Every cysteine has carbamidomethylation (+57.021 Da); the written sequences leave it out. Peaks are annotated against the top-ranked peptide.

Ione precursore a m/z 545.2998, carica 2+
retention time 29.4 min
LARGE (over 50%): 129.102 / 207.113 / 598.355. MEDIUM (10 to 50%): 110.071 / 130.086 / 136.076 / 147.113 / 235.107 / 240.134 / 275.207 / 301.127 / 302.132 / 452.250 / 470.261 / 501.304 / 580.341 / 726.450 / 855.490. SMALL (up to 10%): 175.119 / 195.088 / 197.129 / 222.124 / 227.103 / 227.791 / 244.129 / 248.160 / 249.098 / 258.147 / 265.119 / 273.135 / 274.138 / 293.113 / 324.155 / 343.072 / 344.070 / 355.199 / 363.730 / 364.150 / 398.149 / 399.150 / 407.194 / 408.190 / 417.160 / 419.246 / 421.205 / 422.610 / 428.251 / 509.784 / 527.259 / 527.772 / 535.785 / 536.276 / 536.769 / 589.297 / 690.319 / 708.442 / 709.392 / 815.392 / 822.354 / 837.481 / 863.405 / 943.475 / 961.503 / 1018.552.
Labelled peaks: y1+ +K at 147.113, y2+ +K at 275.207, y4+ +PE at 501.304, y5+ +P at 598.355, y6+ +K at 726.450, y6++ at 363.730, y7+ +E at 855.490, y7++ at 428.251, y8+ +Y at 1018.552, y8++ at 509.784, b2+ +AY at 235.107, b3+ +E at 364.150, b5+ +KP at 589.297, b7+ +PE at 815.392, y1-H2O+ at 129.102, y1-NH3+ at 130.086, y5-H2O+ at 580.341, y6-H2O+ at 708.442, y7-H2O+ at 837.481, y7-H2O++ at 419.246, a2+ at 207.113, internal PE at 227.103, internal YE-CO at 265.119, internal YE at 293.113, internal PPE at 324.155, internal EKP at 355.199, internal YEK at 421.205, internal EKPP at 452.250, immonium Y at 136.076
Match: AYEKPPEKK
How sure: almost certain
Other contenders: none close
Mods: none; Formula: C50H80N12O15; Precursor error: -1.4 ppm; Explained intensity: 71%; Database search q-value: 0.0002; Observed mass: 1088.585 Da; Residues whose order the peaks leave open: P6-E7

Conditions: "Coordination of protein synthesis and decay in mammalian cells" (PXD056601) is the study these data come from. Origin (species): Mus musculus. The protease used was trypsin. Peptides were fragmented with HCD and the spectra were recorded on Orbitrap Exploris 480.